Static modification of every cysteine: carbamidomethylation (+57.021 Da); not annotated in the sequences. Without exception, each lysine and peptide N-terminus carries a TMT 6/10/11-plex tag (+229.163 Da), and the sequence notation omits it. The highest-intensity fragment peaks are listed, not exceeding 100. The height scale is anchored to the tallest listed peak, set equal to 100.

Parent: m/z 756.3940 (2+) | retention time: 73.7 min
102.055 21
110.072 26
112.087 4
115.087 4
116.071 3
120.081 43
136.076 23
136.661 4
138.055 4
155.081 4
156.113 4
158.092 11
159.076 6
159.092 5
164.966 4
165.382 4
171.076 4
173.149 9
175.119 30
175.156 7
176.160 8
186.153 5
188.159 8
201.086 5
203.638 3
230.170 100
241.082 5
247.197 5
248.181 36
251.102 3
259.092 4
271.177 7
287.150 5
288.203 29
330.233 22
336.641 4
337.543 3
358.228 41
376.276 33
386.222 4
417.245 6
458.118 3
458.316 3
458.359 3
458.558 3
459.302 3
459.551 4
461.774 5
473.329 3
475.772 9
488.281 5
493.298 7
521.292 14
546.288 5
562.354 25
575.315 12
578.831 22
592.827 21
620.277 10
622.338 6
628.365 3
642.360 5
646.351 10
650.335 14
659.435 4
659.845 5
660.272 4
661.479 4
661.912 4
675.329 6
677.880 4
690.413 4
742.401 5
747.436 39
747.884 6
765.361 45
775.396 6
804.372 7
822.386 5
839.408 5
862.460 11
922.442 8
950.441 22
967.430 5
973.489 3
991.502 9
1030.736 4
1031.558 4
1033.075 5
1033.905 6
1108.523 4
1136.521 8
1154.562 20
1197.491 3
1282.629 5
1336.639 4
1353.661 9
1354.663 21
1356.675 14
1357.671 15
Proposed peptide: QYEDGQWK (0.90)
Molecular formula: C63[13C]8H104N14[15N]2O20 | Theoretical neutral mass: 1510.7822 Da | Intensity explained: 46% | Bonds covered: 7 of 7 | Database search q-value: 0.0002 | Observed mass: 1510.773 Da | Order not fixed by the main ion series: none
Interpreted peaks: 376.276 [y1], 562.354 [y2], 690.413 [y3], 747.436 [y4], 862.460 [y5], 991.502 [y6], 1154.562 [y7], 358.228 [b1], 521.292 [b2], 650.335 [b3], 765.361 [b4], 822.386 [b5], 950.441 [b6], 1136.521 [b7], 973.489 [y6-H2O], 804.372 [b5-H2O], 330.233 [a1], 493.298 [a2], 622.338 [a3], 922.442 [a6], 1108.523 [a7], 747.884 [parent-NH3^2], 102.055 [Imm-E], 136.076 [Imm-Y], 159.092 [Imm-W], 230.170 [whole tag]

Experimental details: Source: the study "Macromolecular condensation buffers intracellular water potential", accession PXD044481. This one is from Mus musculus. Conditions of this sample: material: primary lung fibroblasts; tmt channels: control, hypoosmotic, hyperosmotic, low temperature, high temperature (duplicates) mixed in one run. Proteolysis: trypsin. The fragmentation method was HCD, and the measurements were made on Q Exactive.